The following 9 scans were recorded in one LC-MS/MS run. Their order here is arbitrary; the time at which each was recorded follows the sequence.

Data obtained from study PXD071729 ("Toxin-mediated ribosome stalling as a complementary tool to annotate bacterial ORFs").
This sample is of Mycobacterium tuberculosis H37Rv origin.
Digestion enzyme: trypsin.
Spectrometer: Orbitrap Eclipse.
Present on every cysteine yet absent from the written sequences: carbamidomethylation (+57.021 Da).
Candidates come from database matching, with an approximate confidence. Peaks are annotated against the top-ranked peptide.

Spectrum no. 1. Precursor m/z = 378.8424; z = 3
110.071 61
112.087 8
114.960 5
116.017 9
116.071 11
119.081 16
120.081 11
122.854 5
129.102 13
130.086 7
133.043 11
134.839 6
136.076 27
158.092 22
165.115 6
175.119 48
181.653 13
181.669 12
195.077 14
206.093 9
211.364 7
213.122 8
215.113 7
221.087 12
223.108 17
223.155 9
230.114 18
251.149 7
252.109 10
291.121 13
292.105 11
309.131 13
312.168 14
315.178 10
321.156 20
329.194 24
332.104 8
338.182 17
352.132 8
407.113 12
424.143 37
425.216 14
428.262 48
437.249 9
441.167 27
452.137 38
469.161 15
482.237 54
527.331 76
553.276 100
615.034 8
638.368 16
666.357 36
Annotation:
  110.071 H immonium
  112.087 R-NH3 immonium
  133.043 a1
  136.076 Y immonium
  158.092 y1-NH3
  175.119 y1
  223.155 int. HL-CO
  251.149 int. HL
  252.109 int. NH
  309.131 int. GNH
  321.156 y2-NH3
  332.104 b3
  338.182 y2
  425.216 y3
  441.167 a4
  452.137 b4-NH3
  469.161 b4
  482.237 y4
  553.276 y5
  666.357 y6
Proposed peptide: CGNHLAGSYR (0.99)
RT (min): 26.8

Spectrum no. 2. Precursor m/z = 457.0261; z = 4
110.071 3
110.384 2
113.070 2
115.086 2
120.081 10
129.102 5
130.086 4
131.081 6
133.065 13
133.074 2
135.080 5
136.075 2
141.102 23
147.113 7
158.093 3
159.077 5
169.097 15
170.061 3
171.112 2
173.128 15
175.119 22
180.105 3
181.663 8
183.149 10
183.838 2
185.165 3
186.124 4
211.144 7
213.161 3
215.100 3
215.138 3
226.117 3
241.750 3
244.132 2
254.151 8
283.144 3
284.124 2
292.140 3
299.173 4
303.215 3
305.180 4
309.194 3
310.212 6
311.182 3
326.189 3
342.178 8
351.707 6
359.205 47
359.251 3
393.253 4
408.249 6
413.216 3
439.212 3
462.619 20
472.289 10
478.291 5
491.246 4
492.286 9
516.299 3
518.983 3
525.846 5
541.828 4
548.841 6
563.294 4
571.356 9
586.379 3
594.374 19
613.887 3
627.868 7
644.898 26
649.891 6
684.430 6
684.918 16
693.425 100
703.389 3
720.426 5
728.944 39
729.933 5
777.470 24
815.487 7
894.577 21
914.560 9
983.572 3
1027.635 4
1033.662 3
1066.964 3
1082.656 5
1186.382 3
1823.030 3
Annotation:
  110.071 H immonium
  131.081 a2
  141.102 int. PA-CO
  158.093 y1-NH3
  159.077 b2
  169.097 int. PA
  175.119 y1
  180.105 y3++
  183.149 int. LP-CO
  185.165 int. LV-CO
  211.144 int. LP
  213.161 int. LV
  254.151 b3-H2O
  310.212 int. VIP
  342.178 y3-NH3
  359.205 y3
  462.619 y12+++
  472.289 y4
  525.846 y9++
  571.356 y5
  594.374 y10++
  627.868 b12++
  644.898 y11++
  684.918 y12-NH3++
  693.425 y12++
  720.426 y13-NH3++
  728.944 y13++
  777.470 y14++
  894.577 y8
  1033.662 y9-NH3
Proposed peptide: ASLPAPTHRPLLVIPSR (0.99)
RT (min): 76.0

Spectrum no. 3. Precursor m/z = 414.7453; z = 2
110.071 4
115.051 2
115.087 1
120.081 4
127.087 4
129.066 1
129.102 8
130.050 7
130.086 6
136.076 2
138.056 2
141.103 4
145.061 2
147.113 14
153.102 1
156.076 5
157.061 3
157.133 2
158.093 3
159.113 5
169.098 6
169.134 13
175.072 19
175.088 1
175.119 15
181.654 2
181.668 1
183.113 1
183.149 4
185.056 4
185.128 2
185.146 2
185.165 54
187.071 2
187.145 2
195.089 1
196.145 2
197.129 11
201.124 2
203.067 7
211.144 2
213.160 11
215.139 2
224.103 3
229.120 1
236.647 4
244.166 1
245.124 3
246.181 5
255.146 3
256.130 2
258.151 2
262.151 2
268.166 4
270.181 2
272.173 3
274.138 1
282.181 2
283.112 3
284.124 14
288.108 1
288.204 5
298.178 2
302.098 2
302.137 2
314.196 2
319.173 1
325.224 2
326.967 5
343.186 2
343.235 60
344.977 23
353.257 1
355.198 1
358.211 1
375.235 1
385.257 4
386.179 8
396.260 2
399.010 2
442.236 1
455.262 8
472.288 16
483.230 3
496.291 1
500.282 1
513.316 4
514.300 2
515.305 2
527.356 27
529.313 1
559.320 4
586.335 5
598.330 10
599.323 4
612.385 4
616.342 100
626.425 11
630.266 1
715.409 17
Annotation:
  129.102 y1-H2O
  130.086 y1-NH3
  147.113 y1
  175.072 a2
  185.056 b2-H2O
  203.067 b2
  246.181 y2
  268.166 int. APV
  274.138 a3
  282.181 int. LAP
  284.124 b3-H2O
  302.137 b3
  325.224 y3-H2O
  343.235 y3
  396.260 y4-H2O
  527.356 y5
  626.425 y6
Proposed peptide: DSVLAPVK (0.99)
Probably mixed in: LVGSPLSR (2+), giving y1 175.119, b2 213.160, y2 262.151, b3 270.181, y3 375.235, y4 472.288, y5 559.320, y6 616.342, y7 715.409
RT (min): 47.8

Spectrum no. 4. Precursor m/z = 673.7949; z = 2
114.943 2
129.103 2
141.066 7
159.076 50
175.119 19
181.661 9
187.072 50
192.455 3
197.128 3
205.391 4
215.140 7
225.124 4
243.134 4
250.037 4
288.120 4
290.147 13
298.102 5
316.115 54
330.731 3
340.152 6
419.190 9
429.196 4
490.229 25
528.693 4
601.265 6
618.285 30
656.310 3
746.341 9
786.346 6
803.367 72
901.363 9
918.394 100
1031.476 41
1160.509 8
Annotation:
  159.076 a2
  175.119 y1
  187.072 b2
  215.140 int. EL-CO
  225.124 int. EL-H2O
  243.134 int. EL
  288.120 a3
  290.147 y2
  298.102 b3-H2O
  316.115 b3
  419.190 y3
  429.196 b4
  490.229 y4
  601.265 y5-NH3
  618.285 y5
  746.341 y6
  786.346 y7-NH3
  803.367 y7
  901.363 y8-NH3
  918.394 y8
  1031.476 y9
  1160.509 y10
Proposed peptide: DAELDGQQAEDR (0.99)
RT (min): 31.9

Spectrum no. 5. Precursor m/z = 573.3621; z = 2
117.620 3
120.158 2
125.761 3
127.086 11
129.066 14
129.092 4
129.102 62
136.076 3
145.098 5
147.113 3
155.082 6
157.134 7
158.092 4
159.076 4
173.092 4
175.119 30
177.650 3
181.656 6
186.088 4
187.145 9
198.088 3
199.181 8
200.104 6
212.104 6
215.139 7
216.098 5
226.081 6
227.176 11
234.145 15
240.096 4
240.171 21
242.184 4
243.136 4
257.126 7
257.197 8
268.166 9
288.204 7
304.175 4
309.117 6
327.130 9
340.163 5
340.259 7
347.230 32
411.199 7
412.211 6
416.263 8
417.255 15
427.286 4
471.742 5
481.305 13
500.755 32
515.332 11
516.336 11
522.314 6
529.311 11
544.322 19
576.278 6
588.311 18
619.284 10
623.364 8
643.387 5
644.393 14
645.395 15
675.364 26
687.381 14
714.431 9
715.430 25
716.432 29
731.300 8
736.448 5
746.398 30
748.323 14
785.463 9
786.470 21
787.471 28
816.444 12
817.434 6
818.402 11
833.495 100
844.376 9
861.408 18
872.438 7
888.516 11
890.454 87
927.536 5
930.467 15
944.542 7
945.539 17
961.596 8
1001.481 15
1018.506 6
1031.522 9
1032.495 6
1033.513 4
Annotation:
  157.134 a2
  158.092 y1-NH3
  175.119 y1
  288.204 y2
  417.255 y7++
  481.305 y8++
  522.314 y4
  623.364 y5
  736.448 y6
  833.495 y7
  961.596 y8
Proposed peptide: ALKPITHPLR (0.99)
Probably mixed in: GAQGSAMQQLR (2+), giving b2 129.066, b3 257.126, y3 416.263, y4 544.322, y5 675.364, y6 746.398, y8 890.454, y9 1018.506
RT (min): 40.6

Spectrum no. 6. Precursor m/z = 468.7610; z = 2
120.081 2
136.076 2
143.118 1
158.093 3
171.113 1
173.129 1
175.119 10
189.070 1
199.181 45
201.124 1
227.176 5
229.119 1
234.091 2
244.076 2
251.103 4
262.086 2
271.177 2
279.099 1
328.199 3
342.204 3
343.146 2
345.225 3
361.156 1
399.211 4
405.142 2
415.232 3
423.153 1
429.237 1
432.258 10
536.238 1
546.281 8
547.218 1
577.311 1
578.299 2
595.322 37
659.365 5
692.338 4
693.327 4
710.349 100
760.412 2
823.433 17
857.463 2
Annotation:
  136.076 Y immonium
  143.118 int. GL-CO
  158.093 y1-NH3
  171.113 int. GL
  175.119 y1
  199.181 a2
  201.124 int. ID-CO
  227.176 b2
  229.119 int. ID
  251.103 int. YS
  271.177 y2-NH3
  279.099 int. DY
  328.199 y3-NH3
  342.204 b3
  345.225 y3
  415.232 y4-NH3
  423.153 int. DYSG
  432.258 y4
  577.311 y5-H2O
  578.299 y5-NH3
  595.322 y5
  692.338 y6-H2O
  693.327 y6-NH3
  710.349 y6
  823.433 y7
Proposed peptide: LIDYSGLR (0.99)
Probably mixed in: CTVADPTLFSHR (3+), giving b2 262.086, b3 361.156, y3 399.211, y4 546.281, b5 547.218, y5 659.365, y6 760.412, y7 857.463
RT (min): 62.9

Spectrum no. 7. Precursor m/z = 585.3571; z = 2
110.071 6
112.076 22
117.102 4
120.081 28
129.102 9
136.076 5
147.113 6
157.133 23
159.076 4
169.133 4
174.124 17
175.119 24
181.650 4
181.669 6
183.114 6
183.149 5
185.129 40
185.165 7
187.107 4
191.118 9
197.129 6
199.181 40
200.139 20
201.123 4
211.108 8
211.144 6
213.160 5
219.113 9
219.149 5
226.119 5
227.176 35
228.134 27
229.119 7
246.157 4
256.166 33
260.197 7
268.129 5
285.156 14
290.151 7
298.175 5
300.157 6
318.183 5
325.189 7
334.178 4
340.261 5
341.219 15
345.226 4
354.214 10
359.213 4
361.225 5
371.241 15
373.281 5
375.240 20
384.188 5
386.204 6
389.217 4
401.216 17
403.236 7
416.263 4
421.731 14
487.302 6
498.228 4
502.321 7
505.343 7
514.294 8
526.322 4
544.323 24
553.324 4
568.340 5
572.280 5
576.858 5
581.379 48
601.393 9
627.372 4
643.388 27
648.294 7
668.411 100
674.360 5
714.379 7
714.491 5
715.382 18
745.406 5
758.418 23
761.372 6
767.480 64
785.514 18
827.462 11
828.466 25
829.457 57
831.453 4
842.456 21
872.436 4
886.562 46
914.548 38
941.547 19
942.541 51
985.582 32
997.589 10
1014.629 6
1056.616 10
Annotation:
  120.081 F immonium
  157.133 a2
  175.119 y1
  185.129 b2
  256.166 b3
  290.151 int. AAF
  298.175 int. SPI
  318.183 int. AFV
  334.178 int. FVS
  354.214 y3-NH3
  371.241 y3
  375.240 y7-H2O++
  389.217 int. AAFV
  403.236 b4
  581.379 y5
  668.411 y6
  767.480 y7
  914.548 y8
  985.582 y9
  1056.616 y10
Proposed peptide: LAAFVSPIPVR (0.99)
Probably mixed in: LLIADVGAGLAR (2+), giving b2 227.176, y2 246.157, b3 340.261, y4 416.263, y5 487.302, b5 526.322, y6 544.323, y7 643.388, y8 758.418, y9 829.457, y10 942.541
RT (min): 91.4

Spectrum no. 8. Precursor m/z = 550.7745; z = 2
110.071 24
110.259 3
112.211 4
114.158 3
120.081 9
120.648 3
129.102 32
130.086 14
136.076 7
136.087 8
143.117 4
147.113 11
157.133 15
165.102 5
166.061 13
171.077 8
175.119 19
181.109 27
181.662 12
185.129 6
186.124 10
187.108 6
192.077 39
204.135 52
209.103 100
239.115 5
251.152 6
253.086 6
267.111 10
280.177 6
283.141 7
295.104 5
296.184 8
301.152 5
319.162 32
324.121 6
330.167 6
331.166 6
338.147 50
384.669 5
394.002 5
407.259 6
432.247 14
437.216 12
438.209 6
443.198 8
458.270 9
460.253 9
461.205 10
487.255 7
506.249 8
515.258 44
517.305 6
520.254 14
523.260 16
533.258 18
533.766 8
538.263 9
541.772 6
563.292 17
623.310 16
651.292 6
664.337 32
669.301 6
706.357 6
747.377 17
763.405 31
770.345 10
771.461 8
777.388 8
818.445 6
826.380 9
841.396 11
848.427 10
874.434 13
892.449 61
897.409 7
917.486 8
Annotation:
  110.071 H immonium
  129.102 y1-H2O
  130.086 y1-NH3
  147.113 y1
  181.109 a2
  186.124 y2-H2O
  187.108 y2-NH3
  204.135 y2
  209.103 b2
  239.115 int. HE-CO
  267.111 int. HE
  301.152 y3-H2O
  319.162 y3
  330.167 int. EVT
  338.147 b3
  432.247 y4
  437.216 b4
  438.209 y8-NH3++
  461.205 int. EVTM
  506.249 y9-H2O++
  515.258 y9++
  520.254 b5-H2O
  538.263 b5
  541.772 p-H2O++
  563.292 y5
  651.292 b6-H2O
  664.337 y6
  669.301 b6
  763.405 y7
  874.434 y8-H2O
  892.449 y8
  897.409 b8
Proposed peptide: AHEVTMLDGK (0.99)
RT (min): 41.0

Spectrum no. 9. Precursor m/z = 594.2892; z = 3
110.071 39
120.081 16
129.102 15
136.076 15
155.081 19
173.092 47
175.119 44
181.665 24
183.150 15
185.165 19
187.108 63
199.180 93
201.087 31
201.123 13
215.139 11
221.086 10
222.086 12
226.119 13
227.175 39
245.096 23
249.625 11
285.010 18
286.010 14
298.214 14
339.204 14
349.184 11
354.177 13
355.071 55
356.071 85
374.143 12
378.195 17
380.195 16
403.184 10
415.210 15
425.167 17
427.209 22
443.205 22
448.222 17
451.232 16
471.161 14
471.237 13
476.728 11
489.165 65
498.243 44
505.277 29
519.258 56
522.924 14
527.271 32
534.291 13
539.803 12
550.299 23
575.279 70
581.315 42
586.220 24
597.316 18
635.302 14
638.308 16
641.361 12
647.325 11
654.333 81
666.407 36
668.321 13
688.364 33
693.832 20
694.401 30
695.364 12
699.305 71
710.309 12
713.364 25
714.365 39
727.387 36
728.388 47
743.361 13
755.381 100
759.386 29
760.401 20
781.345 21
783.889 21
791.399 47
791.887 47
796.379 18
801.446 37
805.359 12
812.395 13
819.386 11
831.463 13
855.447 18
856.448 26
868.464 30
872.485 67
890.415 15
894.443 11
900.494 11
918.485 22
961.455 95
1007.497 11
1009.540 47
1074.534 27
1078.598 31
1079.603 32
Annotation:
  110.071 H immonium
  175.119 y1
  187.108 a2
  249.625 y4++
  378.195 y7++
  427.209 y3
  498.243 y4
  522.924 y14+++
  539.803 y10++
  597.316 y5
  654.333 y6
  755.381 y7
  783.889 y14++
  868.464 y8
  1078.598 y10
  1079.603 y10 iso1
Proposed peptide: DVPM[+15.9949]EDPILTGVAHDR (0.99)
Probably mixed in: ELHAVYPLQSITHNR (3+), giving b3 380.195, b4 451.232, y4 527.271, b5 550.299, b6 713.364, y6 727.387, y7 855.447
RT (min): 70.7